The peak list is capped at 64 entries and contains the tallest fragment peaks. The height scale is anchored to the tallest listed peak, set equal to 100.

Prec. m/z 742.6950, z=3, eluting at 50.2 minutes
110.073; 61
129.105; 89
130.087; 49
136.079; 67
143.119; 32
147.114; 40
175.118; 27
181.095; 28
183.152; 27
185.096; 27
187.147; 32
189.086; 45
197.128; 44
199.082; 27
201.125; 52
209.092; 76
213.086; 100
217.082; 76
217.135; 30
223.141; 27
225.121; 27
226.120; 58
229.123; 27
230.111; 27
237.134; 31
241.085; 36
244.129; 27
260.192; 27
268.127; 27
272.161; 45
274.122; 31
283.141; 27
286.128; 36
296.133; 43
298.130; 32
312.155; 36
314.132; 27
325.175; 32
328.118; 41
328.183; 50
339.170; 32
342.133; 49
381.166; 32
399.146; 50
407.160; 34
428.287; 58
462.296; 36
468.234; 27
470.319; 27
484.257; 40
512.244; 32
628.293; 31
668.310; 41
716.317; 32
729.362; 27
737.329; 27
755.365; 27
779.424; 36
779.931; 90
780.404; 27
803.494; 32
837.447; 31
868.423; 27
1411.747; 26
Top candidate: (-17.03)-QPSEEDPDEGIKDLVETTLK
Confidence in the match: probable, 90%
Modified residues: cyclisation to pyroglutamate on the N-terminus; Formula: C95H152N22O39; Intensity explained: 16%; Cleavages seen: 6 of 19; Organism: Oryctolagus cuniculus
Peak identities: b(2) at 209.092, y(1)-NH3 at 130.087, y(1) at 147.114, y(4) at 462.296, y(14)++ at 779.424, b(4)-H2O at 407.160, y(7) at 803.494, a(2) at 181.095, y(4)-NH3++ at 223.141, y(2) at 260.192, a(3) at 268.127

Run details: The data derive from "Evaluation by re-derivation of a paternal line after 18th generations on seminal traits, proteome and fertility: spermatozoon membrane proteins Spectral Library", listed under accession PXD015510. Species: Oryctolagus cuniculus cuniculus. The study asks whether 18 generations of selection for daily growth in a paternal rabbit line changed seminal traits, seminal plasma and sperm proteome, and fertility, comparing two groups re-derived from vitrified embryos. This dataset is the spectral library for spermatozoon membrane proteins, built from a pool of all membrane samples. Conditions of this sample: strain: paternal line R; material: spermatozoa. Proteolytic enzyme: trypsin. The experiment used TripleTOF 5600 as its mass spectrometer.